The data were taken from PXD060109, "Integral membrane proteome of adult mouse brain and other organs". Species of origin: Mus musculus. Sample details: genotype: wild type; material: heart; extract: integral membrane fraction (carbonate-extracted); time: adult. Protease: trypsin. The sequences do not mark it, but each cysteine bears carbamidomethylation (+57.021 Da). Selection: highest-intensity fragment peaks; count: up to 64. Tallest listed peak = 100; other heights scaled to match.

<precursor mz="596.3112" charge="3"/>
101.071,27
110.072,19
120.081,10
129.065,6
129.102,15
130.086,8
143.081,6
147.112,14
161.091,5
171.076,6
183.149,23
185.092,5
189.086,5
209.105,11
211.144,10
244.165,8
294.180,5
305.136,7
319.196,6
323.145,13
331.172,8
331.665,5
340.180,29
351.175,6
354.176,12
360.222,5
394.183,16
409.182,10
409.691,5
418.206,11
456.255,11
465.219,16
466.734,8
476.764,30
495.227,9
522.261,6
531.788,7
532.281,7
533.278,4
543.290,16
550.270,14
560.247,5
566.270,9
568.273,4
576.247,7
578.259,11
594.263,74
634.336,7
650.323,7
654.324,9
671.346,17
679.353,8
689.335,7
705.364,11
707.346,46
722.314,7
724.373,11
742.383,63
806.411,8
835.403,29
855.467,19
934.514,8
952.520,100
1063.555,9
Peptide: GQHAAEIQPLAQSHATK
Match confidence: almost certain, 99%
Calculated mass: 1785.9122 Da
Error: -0.2 ppm
From protein: Myoglobin (Mb, P04247)
Protein positions: 81-97
Organism: Mus musculus
Measured neutral mass: 1785.912 Da
Assigned peaks: 101.071: imm Q, 110.072: imm H, 129.102: y1-H2O, 130.086: y1-NH3, 143.081: int AA, 147.112: y1, 183.149: int PL-CO, 209.105: int HA, 211.144: int PL, 305.136: b3-H2O, 319.196: y3, 323.145: b3, 354.176: b7++, 394.183: b4, 409.182: int HAAE, 409.691: b8-NH3++, 418.206: b8++, 456.255: y4, 465.219: b5, 466.734: b9++, 476.764: y9++, 531.788: y10-H2O++, 532.281: y10-NH3++, 543.290: y5, 566.270: a6, 576.247: b6-H2O, 594.263: b6, 654.324: y6-NH3, 671.346: y6, 679.353: a7, 689.335: b7-H2O, 707.346: b7, 724.373: y7-H2O, 742.383: y7, 835.403: b8, 855.467: y8, 934.514: y9-H2O, 952.520: y9, 1063.555: y10-NH3